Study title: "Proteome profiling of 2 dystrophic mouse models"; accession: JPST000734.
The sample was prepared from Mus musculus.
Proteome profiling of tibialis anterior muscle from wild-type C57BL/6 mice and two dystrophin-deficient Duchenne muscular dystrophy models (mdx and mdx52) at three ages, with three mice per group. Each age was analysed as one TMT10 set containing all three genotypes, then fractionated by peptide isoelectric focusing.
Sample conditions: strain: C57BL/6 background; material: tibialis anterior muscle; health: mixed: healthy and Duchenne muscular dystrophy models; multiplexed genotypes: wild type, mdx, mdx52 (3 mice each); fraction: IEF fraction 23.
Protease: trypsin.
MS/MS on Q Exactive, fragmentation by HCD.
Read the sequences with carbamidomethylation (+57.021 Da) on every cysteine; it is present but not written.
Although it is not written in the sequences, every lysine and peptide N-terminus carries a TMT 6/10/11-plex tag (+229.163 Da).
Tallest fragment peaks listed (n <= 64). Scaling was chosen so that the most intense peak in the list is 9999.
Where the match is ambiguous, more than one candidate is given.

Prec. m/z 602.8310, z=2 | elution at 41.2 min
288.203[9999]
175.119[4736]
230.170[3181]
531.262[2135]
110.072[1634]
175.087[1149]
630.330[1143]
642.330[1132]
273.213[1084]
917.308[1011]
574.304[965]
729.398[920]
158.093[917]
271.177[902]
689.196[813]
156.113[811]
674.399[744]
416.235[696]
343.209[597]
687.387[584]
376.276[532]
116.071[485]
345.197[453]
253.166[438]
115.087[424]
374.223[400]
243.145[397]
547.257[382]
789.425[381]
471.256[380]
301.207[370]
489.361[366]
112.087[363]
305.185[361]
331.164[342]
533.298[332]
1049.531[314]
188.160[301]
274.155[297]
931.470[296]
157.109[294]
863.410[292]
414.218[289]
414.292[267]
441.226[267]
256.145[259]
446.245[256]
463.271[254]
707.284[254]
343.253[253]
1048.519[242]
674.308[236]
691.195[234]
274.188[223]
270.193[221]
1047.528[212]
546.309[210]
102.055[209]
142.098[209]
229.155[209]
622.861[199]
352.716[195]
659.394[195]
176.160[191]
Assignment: ADDVVW[+15.9949]VR
Match probability: 90%
PTMs: oxidation on W6 | Monoisotopic mass: 1203.6451 Da | Share of listed intensity explained: 36% | Backbone bonds with an ion: 7 of 7 | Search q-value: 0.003 | Order not fixed by the main ion series: none
Marked peaks: 112.087 [imm(R-17)]; 157.109 [y1-18]; 158.093 [y1-17]; 175.119 [y1]; 230.170 [tag ion]; 273.213 [a1]; 274.188 [y2]; 301.207 [b1]; 416.235 [b2]; 531.262 [b3]; 630.330 [b4]; 674.399 [y5]; 729.398 [b5]; 789.425 [y6]; 931.470 [b6]